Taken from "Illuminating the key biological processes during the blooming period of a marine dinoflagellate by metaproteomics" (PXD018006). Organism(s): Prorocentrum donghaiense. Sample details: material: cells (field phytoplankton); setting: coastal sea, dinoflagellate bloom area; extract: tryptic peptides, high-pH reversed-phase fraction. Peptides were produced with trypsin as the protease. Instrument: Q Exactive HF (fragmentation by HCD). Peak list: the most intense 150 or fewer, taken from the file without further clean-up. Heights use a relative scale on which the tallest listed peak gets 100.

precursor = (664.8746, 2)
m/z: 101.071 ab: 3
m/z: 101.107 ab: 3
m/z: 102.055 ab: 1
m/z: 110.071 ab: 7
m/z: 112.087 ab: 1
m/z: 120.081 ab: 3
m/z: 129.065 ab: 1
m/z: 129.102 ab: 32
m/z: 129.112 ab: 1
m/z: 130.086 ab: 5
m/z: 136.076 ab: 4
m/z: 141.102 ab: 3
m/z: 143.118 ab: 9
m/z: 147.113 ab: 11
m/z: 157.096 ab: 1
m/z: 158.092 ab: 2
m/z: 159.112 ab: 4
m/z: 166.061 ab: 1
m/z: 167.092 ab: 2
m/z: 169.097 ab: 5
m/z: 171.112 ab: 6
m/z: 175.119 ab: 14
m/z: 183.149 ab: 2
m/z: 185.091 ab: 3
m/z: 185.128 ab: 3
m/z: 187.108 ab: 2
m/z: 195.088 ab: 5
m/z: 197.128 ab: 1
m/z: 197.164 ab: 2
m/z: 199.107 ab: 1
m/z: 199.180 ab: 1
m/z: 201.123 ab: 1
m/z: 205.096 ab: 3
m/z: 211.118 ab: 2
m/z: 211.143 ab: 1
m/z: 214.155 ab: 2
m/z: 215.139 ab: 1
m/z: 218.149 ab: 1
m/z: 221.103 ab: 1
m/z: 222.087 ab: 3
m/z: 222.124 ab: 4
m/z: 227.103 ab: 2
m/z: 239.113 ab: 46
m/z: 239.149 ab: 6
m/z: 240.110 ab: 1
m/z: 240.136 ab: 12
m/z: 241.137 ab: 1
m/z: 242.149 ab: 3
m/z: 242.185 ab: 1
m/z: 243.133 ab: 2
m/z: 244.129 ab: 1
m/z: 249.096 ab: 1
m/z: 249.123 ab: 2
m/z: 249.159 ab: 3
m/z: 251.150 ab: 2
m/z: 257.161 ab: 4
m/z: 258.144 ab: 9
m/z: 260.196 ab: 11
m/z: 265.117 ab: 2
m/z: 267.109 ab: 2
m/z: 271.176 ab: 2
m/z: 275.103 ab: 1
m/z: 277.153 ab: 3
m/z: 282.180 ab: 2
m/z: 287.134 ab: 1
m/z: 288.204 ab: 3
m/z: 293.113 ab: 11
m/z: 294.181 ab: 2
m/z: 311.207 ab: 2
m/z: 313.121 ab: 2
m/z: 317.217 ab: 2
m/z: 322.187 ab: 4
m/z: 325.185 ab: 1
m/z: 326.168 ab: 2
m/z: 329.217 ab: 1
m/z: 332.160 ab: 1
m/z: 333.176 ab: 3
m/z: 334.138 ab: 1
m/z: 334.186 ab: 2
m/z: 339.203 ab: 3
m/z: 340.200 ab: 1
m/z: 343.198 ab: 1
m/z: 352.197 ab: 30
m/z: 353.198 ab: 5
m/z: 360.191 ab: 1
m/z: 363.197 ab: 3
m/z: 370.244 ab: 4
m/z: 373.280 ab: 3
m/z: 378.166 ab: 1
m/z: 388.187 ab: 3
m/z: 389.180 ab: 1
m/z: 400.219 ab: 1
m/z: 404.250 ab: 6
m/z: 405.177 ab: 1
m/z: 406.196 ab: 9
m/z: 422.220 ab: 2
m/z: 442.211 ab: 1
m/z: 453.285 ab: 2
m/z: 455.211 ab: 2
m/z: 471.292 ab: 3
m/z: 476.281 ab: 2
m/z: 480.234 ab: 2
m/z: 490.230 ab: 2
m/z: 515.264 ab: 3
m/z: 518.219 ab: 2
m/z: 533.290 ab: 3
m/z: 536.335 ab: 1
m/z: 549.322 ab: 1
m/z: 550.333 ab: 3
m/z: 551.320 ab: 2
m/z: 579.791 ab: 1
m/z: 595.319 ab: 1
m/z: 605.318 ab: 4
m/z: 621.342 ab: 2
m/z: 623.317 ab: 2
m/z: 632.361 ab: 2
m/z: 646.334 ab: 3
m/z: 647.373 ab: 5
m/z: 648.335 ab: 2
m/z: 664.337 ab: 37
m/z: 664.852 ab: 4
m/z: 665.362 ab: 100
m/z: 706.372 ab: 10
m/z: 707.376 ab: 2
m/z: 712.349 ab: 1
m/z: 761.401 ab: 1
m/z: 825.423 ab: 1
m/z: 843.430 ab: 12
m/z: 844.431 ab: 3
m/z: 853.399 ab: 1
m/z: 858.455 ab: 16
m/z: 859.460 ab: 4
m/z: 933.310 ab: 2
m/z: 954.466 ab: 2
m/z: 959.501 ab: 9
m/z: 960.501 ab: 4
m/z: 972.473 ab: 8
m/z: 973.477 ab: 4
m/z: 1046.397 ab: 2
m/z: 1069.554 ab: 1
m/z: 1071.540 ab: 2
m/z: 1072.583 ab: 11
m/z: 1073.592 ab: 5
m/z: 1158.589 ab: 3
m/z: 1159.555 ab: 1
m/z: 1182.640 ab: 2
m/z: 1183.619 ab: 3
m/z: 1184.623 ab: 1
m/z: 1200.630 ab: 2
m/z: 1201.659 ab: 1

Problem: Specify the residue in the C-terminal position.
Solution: Lysine [K].

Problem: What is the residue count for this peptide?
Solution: Number of residues: 12.

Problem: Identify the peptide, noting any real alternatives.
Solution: KQITPEVESGLK (0.99)

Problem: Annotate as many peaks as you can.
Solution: y1-H2O = 129.102; y8 = 858.455; b2-NH3 = 240.136; y1 = 147.113; y2 = 260.196; y10 = 1072.583; y9 = 959.501; int SGL = 258.144; b2-H2O = 239.149; y4 = 404.250; y10 13C = 1073.592; y1-NH3 = 130.086; b3 = 370.244; b2 = 257.161; y8 13C = 859.460; y9 13C = 960.501; y5 = 533.290; b5-H2O = 550.333; Q immonium = 101.071; y11-NH3 = 1183.619; b4 = 471.292; a1 = 101.107; b5-NH3 = 551.320; int PEV = 326.168; b4-H2O = 453.285; y6 = 632.361; y3 = 317.217; int PEVE = 455.211; b11 = 1182.640; E immonium = 102.055; y2-H2O = 242.185; int QIT = 343.198; b2-NH3 13C = 241.137; y11-NH3 13C = 1184.623; y7 = 761.401; b10 = 1069.554; int QIT-H2O = 325.185

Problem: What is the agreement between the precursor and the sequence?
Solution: theoretical_mz=664.8746; error=-0.1 ppm.

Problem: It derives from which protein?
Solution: ATP synthase subunit alpha (PCOR1329_LOCUS89, A0ABN9PDD5, Prorocentrum cordatum), residues 541 to 552; number of other genes with the same peptide: 1.

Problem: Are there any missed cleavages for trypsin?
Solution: 1, namely after K1.